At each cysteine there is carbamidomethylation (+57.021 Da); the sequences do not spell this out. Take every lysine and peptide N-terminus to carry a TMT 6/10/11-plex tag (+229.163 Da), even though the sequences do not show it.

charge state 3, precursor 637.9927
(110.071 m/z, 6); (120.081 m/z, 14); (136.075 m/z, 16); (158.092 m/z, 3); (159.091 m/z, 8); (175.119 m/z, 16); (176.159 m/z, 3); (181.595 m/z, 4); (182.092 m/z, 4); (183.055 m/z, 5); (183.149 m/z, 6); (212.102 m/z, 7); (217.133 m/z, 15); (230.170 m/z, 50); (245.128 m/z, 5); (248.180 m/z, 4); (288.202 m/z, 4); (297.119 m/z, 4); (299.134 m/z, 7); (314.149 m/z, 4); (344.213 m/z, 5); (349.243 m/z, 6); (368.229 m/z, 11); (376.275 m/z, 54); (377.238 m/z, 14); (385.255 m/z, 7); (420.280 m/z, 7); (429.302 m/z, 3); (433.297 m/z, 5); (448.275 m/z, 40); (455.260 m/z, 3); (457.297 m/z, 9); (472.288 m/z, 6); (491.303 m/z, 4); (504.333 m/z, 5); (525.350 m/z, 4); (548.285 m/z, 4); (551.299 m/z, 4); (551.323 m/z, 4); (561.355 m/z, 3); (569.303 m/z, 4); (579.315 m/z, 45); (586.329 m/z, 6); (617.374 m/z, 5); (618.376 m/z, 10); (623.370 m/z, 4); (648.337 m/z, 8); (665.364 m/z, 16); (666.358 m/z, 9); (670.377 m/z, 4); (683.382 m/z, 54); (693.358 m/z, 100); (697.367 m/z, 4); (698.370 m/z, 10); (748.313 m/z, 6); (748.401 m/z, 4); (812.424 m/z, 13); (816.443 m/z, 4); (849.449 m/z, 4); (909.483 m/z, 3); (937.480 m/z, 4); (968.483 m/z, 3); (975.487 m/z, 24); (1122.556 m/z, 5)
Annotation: 120.081 = F immonium, 136.075 = Y immonium, 158.092 = y1-NH3, 175.119 = y1, 212.102 = int NP, 217.133 = int PF-CO, 230.170 = cleaved tag, 245.128 = int PF, 288.202 = y2, 299.134 = int PNS, 349.243 = a1, 368.229 = y3-NH3, 377.238 = b1, 385.255 = y3, 420.280 = a2, 448.275 = b2, 455.260 = y4-NH3, 472.288 = y4, 551.323 = a3, 569.303 = y5-NH3, 579.315 = b3, 586.329 = y5, 665.364 = a4, 666.358 = y6-NH3, 683.382 = y6, 693.358 = b4, 812.424 = y7, 909.483 = a6, 937.480 = b6, 975.487 = y8, 1122.556 = y9
Rank 1: FAMNPFYEPNSPIR
Certainty: 0.99
Precursor mass error: +0.6 ppm
Backbone bonds with an ion: 13 of 13
Protein: Trafficking protein particle complex subunit 2 (TRAPPC2, F1SRI0)
Protein positions: 109-122
Organism: Sus scrofa
Measured neutral mass: 1910.956 Da
Stretches of unproven order: none

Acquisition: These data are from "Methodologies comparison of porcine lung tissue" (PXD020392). The material is from Sus scrofa domesticus. Lung proteins extracted by boiling in SDS/NP-40 lysis buffer, BCA and in-gel quantitation, TMT 11-plex labelling, peptide fractionation, Orbitrap LC-MS with MS2, SPS-MS3 or RTS-MS3 acquisition. Conditions of this sample: material: lung tissue; tmt mix: control and hydrogen sulfide inhalation lung samples; fraction: fraction 4. Protein digestion was performed with trypsin. Tandem mass spectra were obtained on Orbitrap Fusion Lumos by means of HCD fragmentation.